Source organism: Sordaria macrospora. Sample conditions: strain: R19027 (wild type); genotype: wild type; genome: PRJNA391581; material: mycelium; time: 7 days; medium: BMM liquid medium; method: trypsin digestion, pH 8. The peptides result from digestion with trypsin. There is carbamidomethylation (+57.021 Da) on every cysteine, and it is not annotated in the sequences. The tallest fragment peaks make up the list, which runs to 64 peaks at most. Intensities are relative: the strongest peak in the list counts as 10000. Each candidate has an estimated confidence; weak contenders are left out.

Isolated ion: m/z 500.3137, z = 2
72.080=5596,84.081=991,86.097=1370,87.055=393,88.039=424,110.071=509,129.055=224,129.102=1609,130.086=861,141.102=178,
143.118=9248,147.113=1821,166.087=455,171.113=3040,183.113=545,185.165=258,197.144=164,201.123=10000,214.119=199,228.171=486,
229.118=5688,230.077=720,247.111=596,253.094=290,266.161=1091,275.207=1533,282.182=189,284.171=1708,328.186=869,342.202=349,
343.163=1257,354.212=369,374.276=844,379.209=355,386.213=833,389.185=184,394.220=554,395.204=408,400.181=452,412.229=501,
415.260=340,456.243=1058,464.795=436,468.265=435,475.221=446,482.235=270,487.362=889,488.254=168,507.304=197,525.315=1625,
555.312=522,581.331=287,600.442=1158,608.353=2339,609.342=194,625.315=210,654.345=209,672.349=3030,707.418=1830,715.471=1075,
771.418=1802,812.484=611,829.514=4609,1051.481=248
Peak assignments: 147.11 (y(1) +K); 275.21 (y(2) +K); 374.28 (y(3) +V); 487.36 (y(4) +L); 600.44 (y(5) +L); 715.47 (y(6) +D); 829.51 (y(7) +N); 415.26 (y(7)²⁺); 464.80 (y(8)²⁺ +V); 171.11 (b(2) +AV); 400.18 (b(4) +ND); 129.10 (y(1)-H2O); 130.09 (y(1)-NH3); 812.48 (y(7)-NH3); 143.12 (a(2)); 214.12 (VN internal); 228.17 (VK internal); 230.08 (ND internal); 342.20 (DLL internal); 343.16 (NDL internal); 456.24 (NDLL internal); 72.08 (V immonium); 84.08 (K-NH3 immonium); 86.10 (L/I immonium); 87.06 (N immonium); 88.04 (D immonium)
Ranked matches:
1. AVNDLLVKK (0.99)
Molecular formula: C45H82N12O13
Calculated mass: 998.6124 Da
Explained intensity: 51%
Bond coverage: 8 of 8
From protein: Glutamate decarboxylase (SMACR_12755, A0A8S8ZNC3)
Position in protein: 251-259
Organism: Sordaria macrospora
Neutral mass: 998.613 Da
Stretches of unproven order: none
Likely also present: DLVM[+15.9949]LQHK, charge 2, m/z 500.27; its peaks: 229.12 (b(2)); 284.17 (y(2)); 328.19 (b(3)); 412.23 (y(3)); 475.22 (b(4)); 525.32 (y(4)); 672.35 (y(5)); 771.42 (y(6))